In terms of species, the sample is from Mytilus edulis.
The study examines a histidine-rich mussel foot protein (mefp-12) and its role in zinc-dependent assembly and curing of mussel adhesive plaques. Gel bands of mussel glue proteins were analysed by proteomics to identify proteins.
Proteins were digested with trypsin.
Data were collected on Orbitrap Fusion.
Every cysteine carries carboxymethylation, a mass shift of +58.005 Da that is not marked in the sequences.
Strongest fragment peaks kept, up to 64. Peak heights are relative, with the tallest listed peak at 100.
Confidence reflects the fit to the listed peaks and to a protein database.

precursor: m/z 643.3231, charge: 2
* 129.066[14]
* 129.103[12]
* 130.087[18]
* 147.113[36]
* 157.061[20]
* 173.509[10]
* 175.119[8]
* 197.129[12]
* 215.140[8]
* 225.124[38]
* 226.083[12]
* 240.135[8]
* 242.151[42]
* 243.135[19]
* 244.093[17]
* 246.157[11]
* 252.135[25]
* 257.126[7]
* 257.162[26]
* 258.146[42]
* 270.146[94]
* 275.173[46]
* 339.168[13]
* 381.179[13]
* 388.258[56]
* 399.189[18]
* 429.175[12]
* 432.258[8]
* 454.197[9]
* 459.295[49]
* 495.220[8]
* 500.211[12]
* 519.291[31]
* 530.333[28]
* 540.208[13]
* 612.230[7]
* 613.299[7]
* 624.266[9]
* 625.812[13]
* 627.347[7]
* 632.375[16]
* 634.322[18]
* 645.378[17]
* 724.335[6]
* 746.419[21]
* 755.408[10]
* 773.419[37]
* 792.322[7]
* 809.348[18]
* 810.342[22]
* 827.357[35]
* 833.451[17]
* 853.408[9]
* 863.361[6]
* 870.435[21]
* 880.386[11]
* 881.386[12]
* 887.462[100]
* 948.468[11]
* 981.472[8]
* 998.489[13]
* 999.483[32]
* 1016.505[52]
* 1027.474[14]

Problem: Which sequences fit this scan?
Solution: [Formyl]-QLENENAALQK
Estimated probability: 85%

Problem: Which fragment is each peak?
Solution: 129.07 (a1+) | 129.10 (y1-H2O+) | 130.09 (y1-NH3+) | 147.11 (y1+) | 157.06 (b1+) | 215.14 (internal-LE-CO) | 225.12 (internal-LE-H2O) | 226.08 (internal-EN-H2O) | 242.15 (a2+) | 243.14 (internal-LE) | 244.09 (internal-EN) | 252.14 (b2-H2O+) | 257.13 (internal-NAA) | 257.16 (y2-H2O+) | 258.15 (y2-NH3+) | 270.15 (b2+) | 275.17 (y2+) | 381.18 (b3-H2O+) | 388.26 (y3+) | 399.19 (b3+) | 429.18 (internal-NENA) | 459.30 (y4+) | 495.22 (b4-H2O+) | 530.33 (y5+) | 624.27 (b5-H2O+) | 627.35 (y6-NH3+) | 634.32 (prec-H2O++) | 755.41 (y7-H2O+) | 773.42 (y7+) | 809.35 (b7-H2O+) | 827.36 (b7+) | 870.44 (y8-NH3+) | 880.39 (b8-H2O+) | 881.39 (b8-H2O+ isotope) | 887.46 (y8+) | 998.49 (y9-H2O+) | 999.48 (y9-NH3+) | 1016.51 (y9+)

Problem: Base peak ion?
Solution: It is y8+ at m/z 887.462: the last 8 residues (NENAALQK), charge 1+.

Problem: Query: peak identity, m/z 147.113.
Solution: That's y1+ at m/z 147.113, in other words the last residue (K), charge 1+.

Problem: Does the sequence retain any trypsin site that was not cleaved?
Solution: No missed sites.